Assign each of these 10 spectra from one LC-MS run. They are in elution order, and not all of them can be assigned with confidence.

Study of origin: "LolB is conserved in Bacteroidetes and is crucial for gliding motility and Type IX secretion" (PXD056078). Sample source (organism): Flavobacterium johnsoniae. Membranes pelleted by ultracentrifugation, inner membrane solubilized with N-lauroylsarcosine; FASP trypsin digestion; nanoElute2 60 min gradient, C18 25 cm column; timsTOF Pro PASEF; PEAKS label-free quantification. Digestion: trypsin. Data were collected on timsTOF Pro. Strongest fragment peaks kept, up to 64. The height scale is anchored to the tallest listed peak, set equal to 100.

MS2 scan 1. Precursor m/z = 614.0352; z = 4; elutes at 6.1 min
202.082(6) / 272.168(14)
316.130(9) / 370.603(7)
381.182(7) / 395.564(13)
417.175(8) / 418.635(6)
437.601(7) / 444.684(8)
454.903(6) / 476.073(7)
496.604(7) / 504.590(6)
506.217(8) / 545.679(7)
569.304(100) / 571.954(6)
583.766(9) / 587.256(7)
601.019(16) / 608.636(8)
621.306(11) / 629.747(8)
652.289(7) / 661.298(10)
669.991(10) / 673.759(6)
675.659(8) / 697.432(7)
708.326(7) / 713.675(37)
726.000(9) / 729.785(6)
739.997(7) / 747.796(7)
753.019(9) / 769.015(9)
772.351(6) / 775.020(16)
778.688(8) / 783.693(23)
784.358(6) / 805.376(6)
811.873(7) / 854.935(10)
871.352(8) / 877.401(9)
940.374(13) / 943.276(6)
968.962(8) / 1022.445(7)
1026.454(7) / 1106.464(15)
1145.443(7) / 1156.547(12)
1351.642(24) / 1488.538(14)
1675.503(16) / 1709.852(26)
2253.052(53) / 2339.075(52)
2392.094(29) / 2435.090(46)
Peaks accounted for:
b2: 202.082
y2: 272.168
b3: 316.130
y5: 569.304
y11++: 621.306
b18+++: 661.298
y15++: 854.935
y17++: 968.962
y12-H2O: 1351.642
y21: 2339.075
Sequence: NSNNSNNPNKQNSNDNKPAEPR
Match confidence: 90%
Close rivals: n/a
Calculated monoisotopic mass: 2452.1076 Da
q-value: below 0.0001

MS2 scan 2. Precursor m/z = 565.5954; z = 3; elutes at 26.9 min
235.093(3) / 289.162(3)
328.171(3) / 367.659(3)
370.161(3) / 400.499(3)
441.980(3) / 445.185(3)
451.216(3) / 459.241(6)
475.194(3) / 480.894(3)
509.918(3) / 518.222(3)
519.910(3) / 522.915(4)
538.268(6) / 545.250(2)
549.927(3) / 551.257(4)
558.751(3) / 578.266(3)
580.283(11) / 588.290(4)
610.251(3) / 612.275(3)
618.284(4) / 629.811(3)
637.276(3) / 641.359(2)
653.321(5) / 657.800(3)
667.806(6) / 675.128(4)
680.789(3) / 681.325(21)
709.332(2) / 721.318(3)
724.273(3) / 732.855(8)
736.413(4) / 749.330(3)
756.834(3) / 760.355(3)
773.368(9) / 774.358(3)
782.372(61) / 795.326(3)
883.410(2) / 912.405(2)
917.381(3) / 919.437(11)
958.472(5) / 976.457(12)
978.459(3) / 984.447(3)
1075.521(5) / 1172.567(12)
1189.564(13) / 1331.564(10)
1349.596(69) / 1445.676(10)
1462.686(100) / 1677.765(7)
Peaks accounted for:
y2: 289.162
b3-H2O: 328.171
y8-H2O++: 451.216
y10++: 538.268
y5: 580.283
y6: 681.325
y14-H2O++: 773.368
y7: 782.372
y8: 919.437
y9: 976.457
y10: 1075.521
y11: 1189.564
y12: 1349.596
y13-NH3: 1445.676
y13: 1462.686
Sequence: MTLC(cam)NVGHTTFGSNR
Match confidence: 99%
Close rivals: n/a
Calculated monoisotopic mass: 1693.7665 Da
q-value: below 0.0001
Species: Flavobacterium johnsoniae

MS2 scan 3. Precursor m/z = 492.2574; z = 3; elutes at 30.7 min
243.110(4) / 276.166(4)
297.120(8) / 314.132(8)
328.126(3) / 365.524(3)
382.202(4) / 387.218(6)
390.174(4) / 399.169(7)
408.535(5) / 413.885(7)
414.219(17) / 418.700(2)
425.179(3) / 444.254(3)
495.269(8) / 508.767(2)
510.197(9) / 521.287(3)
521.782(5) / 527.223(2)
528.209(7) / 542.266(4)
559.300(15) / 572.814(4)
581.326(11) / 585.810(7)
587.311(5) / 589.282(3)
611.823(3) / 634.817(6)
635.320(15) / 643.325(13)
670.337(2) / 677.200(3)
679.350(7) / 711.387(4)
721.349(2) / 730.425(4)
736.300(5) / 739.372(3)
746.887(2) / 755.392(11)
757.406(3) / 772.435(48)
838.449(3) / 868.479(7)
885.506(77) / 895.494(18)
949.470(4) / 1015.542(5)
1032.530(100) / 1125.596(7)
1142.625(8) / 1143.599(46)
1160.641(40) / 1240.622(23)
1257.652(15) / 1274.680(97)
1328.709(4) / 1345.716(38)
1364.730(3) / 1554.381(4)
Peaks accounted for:
NQ internal: 243.110
y2: 276.166
b3-H2O: 297.120
b4-H2O: 425.179
y4-NH3: 542.266
y4: 559.300
y6-NH3: 755.392
y7-NH3: 868.479
y7: 885.506
y8-NH3: 1015.542
y9-H2O: 1142.625
y9-NH3: 1143.599
y9: 1160.641
y10-NH3: 1257.652
y10: 1274.680
y11: 1345.716
Sequence: EANQFLGRPWTR
Match confidence: 99%
Close rivals: n/a
Calculated monoisotopic mass: 1473.7477 Da
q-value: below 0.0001
Species: Flavobacterium johnsoniae

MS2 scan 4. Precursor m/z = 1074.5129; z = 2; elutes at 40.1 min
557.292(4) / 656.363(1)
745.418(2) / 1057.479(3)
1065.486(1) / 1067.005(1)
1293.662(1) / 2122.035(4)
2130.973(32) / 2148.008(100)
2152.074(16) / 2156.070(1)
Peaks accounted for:
y5: 557.292
y6: 656.363
prec-H2O++: 1065.486
prec: 2148.008
Sequence: QFFENALNDEHFVPSPEK
Match confidence: 60%
Close rivals: another sequence or form (confidence 40%)

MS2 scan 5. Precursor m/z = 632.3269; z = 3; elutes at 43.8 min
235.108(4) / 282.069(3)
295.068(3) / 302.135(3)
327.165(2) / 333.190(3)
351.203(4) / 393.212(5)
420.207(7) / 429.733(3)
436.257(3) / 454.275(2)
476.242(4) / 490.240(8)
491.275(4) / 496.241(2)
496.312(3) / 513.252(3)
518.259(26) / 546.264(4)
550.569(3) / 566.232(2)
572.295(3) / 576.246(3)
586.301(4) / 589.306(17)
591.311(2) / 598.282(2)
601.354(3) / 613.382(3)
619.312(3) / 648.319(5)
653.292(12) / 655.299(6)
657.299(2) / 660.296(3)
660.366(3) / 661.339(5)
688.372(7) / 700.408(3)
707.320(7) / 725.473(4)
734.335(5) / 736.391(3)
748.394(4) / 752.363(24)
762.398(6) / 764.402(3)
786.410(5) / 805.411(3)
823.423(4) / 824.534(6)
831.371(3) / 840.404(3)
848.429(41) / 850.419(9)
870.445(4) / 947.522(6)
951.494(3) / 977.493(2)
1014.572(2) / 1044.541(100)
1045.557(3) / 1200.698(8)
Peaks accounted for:
b2: 235.108
APSA internal: 327.165
y2: 333.190
PSAYV internal: 518.259
y5: 648.319
b6: 653.292
b7: 752.363
y7: 848.429
y9: 1044.541
Sequence: YAPSAYVVPVSINNSWK
Match confidence: 90%
Close rivals: n/a
Calculated monoisotopic mass: 1893.9625 Da
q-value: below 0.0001

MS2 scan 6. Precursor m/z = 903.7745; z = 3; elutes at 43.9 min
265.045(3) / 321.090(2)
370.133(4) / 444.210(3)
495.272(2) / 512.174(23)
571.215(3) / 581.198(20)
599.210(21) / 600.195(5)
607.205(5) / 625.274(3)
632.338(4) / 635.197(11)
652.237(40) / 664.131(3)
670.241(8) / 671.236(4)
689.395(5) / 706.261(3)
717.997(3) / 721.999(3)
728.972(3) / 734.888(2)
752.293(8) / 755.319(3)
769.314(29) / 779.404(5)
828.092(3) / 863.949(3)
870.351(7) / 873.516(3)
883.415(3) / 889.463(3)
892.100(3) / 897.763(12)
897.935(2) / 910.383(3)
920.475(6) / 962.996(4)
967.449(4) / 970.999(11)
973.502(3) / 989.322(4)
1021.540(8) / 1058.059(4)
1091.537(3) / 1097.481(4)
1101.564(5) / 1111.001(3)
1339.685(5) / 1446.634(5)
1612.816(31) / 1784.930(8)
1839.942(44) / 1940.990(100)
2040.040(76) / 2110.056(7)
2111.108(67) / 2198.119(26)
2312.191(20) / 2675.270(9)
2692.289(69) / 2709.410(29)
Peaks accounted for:
NTID internal: 444.210
b5: 512.174
b6-H2O: 581.198
b6: 599.210
b7-H2O: 652.237
b7: 670.241
y6: 689.395
y13++: 734.888
b8-NH3: 752.293
b8: 769.314
b9: 870.351
y8: 873.516
prec-H2O+++: 897.763
b19-NH3++: 910.383
y18++: 920.475
y19++: 970.999
b12: 1097.481
y15: 1612.816
y18: 1839.942
y19: 1940.990
y20: 2040.040
y21: 2111.108
y22: 2198.119
y23: 2312.191
Sequence: (pyro)-QDGNNSAVTGGIGSEHLTDIANTIDVK
Match confidence: 90%
Close rivals: n/a
Calculated monoisotopic mass: 2708.2889 Da
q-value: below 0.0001
Species: Flavobacterium johnsoniae

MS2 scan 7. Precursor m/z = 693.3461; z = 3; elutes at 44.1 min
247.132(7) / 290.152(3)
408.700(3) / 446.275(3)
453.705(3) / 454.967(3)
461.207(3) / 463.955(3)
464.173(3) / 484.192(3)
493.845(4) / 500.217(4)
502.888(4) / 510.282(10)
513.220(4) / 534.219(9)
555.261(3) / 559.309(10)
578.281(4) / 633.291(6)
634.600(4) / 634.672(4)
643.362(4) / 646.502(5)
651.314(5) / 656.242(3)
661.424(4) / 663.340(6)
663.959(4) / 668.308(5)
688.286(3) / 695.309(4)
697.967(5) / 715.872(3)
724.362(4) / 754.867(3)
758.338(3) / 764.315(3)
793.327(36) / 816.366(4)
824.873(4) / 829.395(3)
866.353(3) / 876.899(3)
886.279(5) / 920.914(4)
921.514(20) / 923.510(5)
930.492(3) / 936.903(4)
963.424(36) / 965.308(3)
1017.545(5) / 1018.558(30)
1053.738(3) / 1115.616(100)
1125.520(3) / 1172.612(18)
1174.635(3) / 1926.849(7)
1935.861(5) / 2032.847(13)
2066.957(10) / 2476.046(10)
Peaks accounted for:
y4-NH3++: 247.132
b5: 534.219
b6: 633.291
y12++: 643.362
b7: 793.327
y8: 921.514
b9: 963.424
y9: 1018.558
y10: 1115.616
y11: 1172.612
Sequence: FADEAVC(cam)IGPPPSNLSYLK
Match confidence: 90%
Close rivals: n/a
Calculated monoisotopic mass: 2077.0190 Da
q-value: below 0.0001

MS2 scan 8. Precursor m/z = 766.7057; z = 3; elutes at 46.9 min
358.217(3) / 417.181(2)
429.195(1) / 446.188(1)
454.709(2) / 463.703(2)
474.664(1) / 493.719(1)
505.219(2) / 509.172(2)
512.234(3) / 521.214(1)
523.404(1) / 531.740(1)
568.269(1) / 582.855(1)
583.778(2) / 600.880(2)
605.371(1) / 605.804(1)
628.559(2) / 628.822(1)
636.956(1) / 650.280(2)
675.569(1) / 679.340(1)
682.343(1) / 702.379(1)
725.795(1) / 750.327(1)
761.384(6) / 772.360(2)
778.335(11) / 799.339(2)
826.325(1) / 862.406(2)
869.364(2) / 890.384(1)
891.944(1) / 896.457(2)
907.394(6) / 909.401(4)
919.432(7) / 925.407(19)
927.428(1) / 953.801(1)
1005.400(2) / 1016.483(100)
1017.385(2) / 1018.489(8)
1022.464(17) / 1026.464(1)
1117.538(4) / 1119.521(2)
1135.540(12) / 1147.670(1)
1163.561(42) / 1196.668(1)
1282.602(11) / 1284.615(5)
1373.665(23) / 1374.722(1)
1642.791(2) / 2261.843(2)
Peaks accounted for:
b4-NH3: 417.181
TSEQ internal: 446.188
b6: 650.280
y6: 702.379
b7: 778.335
y7: 862.406
b8-H2O: 907.394
y8: 919.432
b8: 925.407
y9: 1016.483
b9: 1022.464
b10-H2O: 1117.538
b10: 1135.540
y10: 1163.561
b11: 1282.602
Sequence: QGFTSEQFPIFPGC(cam)ENLQAK
Match confidence: 90%
Close rivals: n/a
Calculated monoisotopic mass: 2297.0787 Da
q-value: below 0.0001
Species: Flavobacterium johnsoniae

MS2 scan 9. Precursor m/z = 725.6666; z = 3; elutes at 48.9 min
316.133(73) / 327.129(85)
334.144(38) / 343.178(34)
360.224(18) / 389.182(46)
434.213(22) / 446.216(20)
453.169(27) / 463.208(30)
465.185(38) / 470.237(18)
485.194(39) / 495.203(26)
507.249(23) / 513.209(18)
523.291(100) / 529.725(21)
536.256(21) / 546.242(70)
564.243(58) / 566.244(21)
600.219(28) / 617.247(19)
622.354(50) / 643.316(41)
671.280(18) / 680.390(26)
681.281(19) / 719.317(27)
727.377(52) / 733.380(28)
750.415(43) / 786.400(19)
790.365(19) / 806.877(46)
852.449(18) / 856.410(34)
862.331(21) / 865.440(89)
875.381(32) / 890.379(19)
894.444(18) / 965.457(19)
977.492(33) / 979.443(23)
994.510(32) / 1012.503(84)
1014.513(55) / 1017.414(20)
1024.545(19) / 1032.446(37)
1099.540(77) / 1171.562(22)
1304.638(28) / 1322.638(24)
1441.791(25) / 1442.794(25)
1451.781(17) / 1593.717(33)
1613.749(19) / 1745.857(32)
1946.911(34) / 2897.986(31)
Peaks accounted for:
b3-H2O: 316.133
PDN internal: 327.129
b3: 334.144
y3: 360.224
TMMV internal: 463.208
b4: 465.185
PDNW internal: 513.209
y4: 523.291
a5: 536.256
b5-H2O: 546.242
b5: 564.243
y5: 622.354
y10++: 643.316
y6-NH3: 733.380
y6: 750.415
y7: 865.440
b8: 890.379
y8-H2O: 994.510
y8: 1012.503
y9: 1099.540
y13-H2O: 1593.717
Sequence: TTMMVPDNWSFDQVYNVK
Match confidence: 99%
Close rivals: n/a
Calculated monoisotopic mass: 2173.9813 Da
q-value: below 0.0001

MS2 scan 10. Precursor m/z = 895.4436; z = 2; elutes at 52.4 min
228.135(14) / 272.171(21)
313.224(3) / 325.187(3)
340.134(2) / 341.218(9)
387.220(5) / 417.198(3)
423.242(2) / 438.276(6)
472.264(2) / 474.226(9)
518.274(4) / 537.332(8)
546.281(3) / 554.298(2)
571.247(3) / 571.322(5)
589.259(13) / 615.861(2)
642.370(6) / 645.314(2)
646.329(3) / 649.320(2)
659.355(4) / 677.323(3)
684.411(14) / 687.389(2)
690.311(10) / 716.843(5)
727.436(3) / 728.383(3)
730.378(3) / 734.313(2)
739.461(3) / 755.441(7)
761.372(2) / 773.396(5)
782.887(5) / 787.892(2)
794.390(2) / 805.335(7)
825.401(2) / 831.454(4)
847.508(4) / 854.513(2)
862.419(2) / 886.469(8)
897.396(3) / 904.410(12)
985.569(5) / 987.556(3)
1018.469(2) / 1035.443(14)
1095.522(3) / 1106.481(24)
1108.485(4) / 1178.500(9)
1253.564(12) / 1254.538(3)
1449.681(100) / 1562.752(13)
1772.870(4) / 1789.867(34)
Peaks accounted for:
b2: 228.135
a3: 313.224
b3: 341.218
b5: 537.332
y12-NH3++: 716.843
y6: 825.401
y10: 1253.564
y12: 1449.681
y13: 1562.752
Sequence: LNIVPAYHGEM(ox)NFLR
Match confidence: 55%
Close rivals: LNIPVAYHGEM(ox)NFLR (confidence 5%); another sequence or form (confidence 40%)
These differ by one swap of neighbours.